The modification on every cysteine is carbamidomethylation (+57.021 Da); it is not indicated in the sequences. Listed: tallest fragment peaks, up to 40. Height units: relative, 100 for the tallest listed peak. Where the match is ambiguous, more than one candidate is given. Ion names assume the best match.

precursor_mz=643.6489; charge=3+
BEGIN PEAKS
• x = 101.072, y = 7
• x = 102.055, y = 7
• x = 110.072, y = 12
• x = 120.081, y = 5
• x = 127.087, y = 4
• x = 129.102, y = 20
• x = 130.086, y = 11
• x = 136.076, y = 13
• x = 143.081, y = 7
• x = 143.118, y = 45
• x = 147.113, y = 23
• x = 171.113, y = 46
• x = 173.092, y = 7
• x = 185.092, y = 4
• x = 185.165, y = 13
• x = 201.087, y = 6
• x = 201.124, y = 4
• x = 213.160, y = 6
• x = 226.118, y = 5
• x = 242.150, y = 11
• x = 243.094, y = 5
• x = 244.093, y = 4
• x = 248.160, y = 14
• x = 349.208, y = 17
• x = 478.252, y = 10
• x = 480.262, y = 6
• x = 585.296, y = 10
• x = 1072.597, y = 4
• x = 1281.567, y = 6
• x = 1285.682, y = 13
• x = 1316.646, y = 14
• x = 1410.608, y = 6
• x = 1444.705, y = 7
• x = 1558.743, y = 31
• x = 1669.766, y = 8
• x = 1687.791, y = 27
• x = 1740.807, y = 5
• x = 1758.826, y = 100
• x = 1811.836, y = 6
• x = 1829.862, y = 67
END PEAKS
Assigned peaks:
Imm-Q 101.072
Imm-E 102.055
Imm-F 120.081
y1-H2O 129.102
y1-NH3 130.086
Imm-Y 136.076
internal-AA 143.081
a2 143.118
y1 147.113
b2 171.113
internal-AE-CO 173.092
internal-AE 201.087
b3 242.150
internal-EN 244.093
y2 248.160
y3 349.208
y4 478.252
y10++ 585.296
y11 1316.646
y12 1444.705
y13 1558.743
y14-H2O 1669.766
y14 1687.791
y15-H2O 1740.807
y15 1758.826
y16 1829.862
Proposed peptide: VAAENQFGRSEYVETTK - near certain, 99%
Chemical formula: C83H129N23O30
Calculated monoisotopic mass: 1927.9276 Da
Cleavages seen: 11 of 16
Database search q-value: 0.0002
Protein match: Titin isoform X1 (ttn.2, A0AC58GHF7)
Location: 16080-16096
Organism: Danio rerio
Order not fixed by the main ion series: G8-V13

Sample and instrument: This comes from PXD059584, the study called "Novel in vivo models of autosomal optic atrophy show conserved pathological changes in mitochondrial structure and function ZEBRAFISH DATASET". The sample was sourced from Danio rerio. The proteins had been digested by trypsin. Which instrument? Q Exactive. Where isotope peaks gave a fragment's charge, it was converted to its singly charged m/z.